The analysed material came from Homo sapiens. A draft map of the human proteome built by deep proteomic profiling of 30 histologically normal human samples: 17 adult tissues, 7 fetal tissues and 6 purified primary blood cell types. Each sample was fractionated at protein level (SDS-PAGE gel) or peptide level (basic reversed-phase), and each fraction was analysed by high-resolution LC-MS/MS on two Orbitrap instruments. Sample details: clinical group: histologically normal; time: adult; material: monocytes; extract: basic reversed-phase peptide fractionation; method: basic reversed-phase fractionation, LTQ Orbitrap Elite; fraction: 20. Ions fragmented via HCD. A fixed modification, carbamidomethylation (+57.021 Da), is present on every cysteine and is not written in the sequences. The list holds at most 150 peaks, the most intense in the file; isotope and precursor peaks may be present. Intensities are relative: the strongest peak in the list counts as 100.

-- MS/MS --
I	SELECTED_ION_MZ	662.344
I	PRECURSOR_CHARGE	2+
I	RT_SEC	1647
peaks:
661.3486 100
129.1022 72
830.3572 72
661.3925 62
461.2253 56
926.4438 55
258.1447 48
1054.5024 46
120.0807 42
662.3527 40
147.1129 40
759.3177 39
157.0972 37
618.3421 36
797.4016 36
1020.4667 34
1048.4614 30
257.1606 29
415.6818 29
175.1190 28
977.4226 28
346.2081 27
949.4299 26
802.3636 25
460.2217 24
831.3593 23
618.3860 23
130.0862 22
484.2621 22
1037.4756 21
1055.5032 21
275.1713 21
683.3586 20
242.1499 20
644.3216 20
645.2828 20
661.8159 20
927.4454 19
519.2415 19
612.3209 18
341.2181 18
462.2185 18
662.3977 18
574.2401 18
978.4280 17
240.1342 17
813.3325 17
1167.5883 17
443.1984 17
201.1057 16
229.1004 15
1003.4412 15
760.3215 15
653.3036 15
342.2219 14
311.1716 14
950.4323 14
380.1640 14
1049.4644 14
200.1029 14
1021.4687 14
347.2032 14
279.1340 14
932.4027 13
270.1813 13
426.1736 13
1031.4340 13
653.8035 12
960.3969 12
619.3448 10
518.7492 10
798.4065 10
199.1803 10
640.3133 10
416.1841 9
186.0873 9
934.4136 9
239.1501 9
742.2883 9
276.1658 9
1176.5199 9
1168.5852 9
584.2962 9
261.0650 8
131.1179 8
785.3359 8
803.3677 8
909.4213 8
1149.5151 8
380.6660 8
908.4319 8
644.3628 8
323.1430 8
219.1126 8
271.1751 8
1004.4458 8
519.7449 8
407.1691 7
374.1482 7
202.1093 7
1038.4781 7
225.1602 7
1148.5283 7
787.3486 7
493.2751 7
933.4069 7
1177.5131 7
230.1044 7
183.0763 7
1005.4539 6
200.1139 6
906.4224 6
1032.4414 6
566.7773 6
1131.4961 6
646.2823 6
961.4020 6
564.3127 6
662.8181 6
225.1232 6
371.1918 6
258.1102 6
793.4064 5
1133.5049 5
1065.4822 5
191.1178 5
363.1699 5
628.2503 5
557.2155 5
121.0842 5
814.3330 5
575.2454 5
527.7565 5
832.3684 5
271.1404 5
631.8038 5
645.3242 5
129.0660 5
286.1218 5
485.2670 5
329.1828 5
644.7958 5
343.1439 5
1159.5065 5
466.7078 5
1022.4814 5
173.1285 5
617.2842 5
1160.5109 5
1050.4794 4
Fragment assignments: {"175.1190": "y1 +R", "276.1658": "y2 +T", "347.2032": "y3 +A", "484.2621": "y4 +H", "612.3209": "y5 +Q", "683.3586": "y6 +A", "797.4016": "y7 +N", "926.4438": "y8 +E", "1054.5024": "y9 +Q", "527.7565": "y9²⁺", "1167.5883": "y10 +L", "584.2962": "y10²⁺", "157.0972": "b1 +(+43.01)-I", "270.1813": "b2 +L", "908.4319": "y8-H2O", "909.4213": "y8-NH3", "1037.4756": "y9-NH3", "518.7492": "y9-H2O²⁺", "519.2415": "y9-NH3²⁺", "566.7773": "b10-NH3²⁺", "129.1022": "a1", "371.1918": "int LQE", "485.2670": "y4+i", "519.7449": "y9-NH3²⁺+i", "798.4065": "y7+i", "927.4454": "y8+i", "1038.4781": "y9-NH3+i", "1055.5032": "y9+i", "1168.5852": "y10+i"}
Interpretation: (+43.01)-ILQENAQHATR [0.99]
Modifications: carbamylation on the N-terminus
Chemical formula: C54H90N20O19
Monoisotopic mass: 1322.6691 Da
Matched intensity: 24%
Protein match: CWF19-like protein 1 (CWF19L1, Q69YN2)
Location: 212-222
Measured neutral mass: 1322.673 Da
Order taken from the database: none